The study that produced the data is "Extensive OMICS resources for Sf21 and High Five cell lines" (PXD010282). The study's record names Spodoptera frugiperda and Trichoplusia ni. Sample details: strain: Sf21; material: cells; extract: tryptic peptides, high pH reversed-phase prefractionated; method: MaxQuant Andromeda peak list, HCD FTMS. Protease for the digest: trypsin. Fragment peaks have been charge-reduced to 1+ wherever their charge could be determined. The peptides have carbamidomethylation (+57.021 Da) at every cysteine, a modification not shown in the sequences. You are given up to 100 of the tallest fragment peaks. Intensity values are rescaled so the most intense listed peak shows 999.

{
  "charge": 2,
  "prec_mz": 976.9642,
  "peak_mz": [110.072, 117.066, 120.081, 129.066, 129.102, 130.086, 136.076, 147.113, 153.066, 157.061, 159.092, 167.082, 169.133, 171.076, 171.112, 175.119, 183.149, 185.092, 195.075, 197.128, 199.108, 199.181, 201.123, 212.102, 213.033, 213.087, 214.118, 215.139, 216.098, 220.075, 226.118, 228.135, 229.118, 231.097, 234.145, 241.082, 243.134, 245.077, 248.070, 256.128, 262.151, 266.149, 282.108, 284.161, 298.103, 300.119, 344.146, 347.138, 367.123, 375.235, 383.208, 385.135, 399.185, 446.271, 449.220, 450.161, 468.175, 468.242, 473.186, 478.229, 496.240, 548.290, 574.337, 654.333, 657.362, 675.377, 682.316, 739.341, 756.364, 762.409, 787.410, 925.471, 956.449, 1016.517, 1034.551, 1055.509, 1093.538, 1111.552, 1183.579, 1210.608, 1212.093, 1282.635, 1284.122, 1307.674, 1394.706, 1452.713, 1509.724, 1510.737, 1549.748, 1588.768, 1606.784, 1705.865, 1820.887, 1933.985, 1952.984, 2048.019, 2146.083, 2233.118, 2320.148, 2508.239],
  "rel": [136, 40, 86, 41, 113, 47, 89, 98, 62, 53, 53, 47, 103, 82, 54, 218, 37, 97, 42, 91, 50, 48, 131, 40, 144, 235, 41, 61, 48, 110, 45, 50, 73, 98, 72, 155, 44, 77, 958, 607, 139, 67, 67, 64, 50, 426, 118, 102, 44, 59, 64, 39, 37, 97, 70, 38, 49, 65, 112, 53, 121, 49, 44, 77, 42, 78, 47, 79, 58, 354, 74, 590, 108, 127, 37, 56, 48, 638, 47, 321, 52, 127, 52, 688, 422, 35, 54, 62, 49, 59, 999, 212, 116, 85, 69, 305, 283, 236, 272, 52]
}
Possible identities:
  SCVPDSPVWYSTQALSR: 0.99
Monoisotopic mass: 1951.9098 Da
Intensity explained: 57%
Bonds covered: 13 of 16
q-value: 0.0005
Measured neutral mass: 1951.914 Da
Residues whose order the peaks leave open: S1-C2, P7-V8, T12-Q13
Peak assignments: 1606.784 [y14] | 248.070 [b2] | 1307.674 [y11] | 1111.552 [y9] | 925.471 [y8] | 300.119 [PDS internal] | 1394.706 [y12] | 762.409 [y7] | 213.087 [PD internal] | 175.119 [y1] | 1705.865 [y15] | 262.151 [y2] | 201.123 [LS internal] | 496.240 [PDSPV internal] | 220.075 [a2] | 169.133 [VP-CO internal] | 347.138 [b3] | 446.271 [y4] | 185.092 [SP internal] | 197.128 [VP internal] | 136.076 [imm Y] | 675.377 [y6] | 654.333 [y11^2] | 449.220 [VWY internal] | 266.149 [SPV-H2O internal] | 282.108 [PDS-H2O internal] | 284.161 [SPV internal] | 383.208 [PVW internal] | 1510.737 [y13 13C] | 375.235 [y3] | 1588.768 [y14-H2O] | 1509.724 [y13] | 159.092 [imm W] | 1093.538 [y9-H2O] | 167.082 [SP-H2O internal] | 682.316 [PDSPVW internal] | 657.362 [y6-H2O] | 399.185 [VPDS internal]